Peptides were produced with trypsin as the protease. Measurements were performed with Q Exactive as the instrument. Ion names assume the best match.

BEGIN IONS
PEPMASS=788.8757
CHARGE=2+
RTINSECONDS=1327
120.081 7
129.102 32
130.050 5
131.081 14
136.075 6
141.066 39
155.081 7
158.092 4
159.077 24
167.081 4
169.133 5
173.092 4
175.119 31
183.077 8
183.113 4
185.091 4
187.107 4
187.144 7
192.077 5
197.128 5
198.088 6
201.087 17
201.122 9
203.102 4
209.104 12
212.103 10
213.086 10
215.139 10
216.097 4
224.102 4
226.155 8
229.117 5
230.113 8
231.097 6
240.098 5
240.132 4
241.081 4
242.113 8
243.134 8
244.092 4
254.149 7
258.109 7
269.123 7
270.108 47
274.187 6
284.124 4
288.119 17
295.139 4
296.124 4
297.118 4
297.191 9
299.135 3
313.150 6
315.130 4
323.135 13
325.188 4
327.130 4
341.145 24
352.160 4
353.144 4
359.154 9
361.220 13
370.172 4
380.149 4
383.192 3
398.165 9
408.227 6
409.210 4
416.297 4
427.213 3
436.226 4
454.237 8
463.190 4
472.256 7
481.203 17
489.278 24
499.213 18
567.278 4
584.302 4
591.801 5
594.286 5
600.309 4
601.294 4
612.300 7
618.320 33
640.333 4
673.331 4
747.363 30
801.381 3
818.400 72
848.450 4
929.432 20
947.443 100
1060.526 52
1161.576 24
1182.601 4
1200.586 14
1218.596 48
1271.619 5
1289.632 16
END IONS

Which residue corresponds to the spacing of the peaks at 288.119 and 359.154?
The distance between the peaks is 71.035, which fits the residue mass of alanine (A), 71.037.

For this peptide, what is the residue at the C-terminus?
R = arginine.

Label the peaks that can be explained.
175.119 is y1 +R, 274.187 is y2 +V, 361.220 is y3 +S, 489.278 is y4 +Q, 618.320 is y5 +E, 747.363 is y6 +E, 818.400 is y7 +A, 947.443 is y8 +E, 1060.526 is y9 +I, 1161.576 is y10 +T, 1218.596 is y11 +G, 1289.632 is y12 +A, 159.077 is b2 +GT, 288.119 is b3 +E, 359.154 is b4 +A, 158.092 is y1-NH3, 472.256 is y4-NH3, 600.309 is y5-H2O, 601.294 is y5-NH3, 801.381 is y7-NH3, 929.432 is y8-H2O, 1200.586 is y11-H2O, 1271.619 is y12-H2O, 141.066 is b2-H2O, 270.108 is b3-H2O, 341.145 is b4-H2O, 398.165 is b5-H2O, 499.213 is b6-H2O, 612.300 is b7-H2O, 131.081 is a2, 173.092 is internal EA-CO, 183.077 is internal EA-H2O, 187.107 is internal SV, 187.144 is internal TI-CO, 197.128 is internal TI-H2O, 198.088 is internal QS-H2O, 201.087 is internal EA, 203.102 is internal TE-CO, 212.103 is internal AGT-H2O, 213.086 is internal TE-H2O, 215.139 is internal TI, 216.097 is internal QS, 230.113 is internal AGT, 231.097 is internal TE, 240.098 is internal EQ-H2O, 243.134 is internal IE, 258.109 is internal EQ

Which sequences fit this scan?
GTEAGTIEAEEQSVR - very strong

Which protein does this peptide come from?
Uncharacterized protein (AA0117_g2692, A0A177DSR9, Alternaria alternata), residues 96 to 110.

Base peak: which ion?
The peak at m/z 947.443 is assigned to y8, which represents the last 8 residues (EAEEQSVR), charge 1+.

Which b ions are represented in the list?
b2, b3 and b4.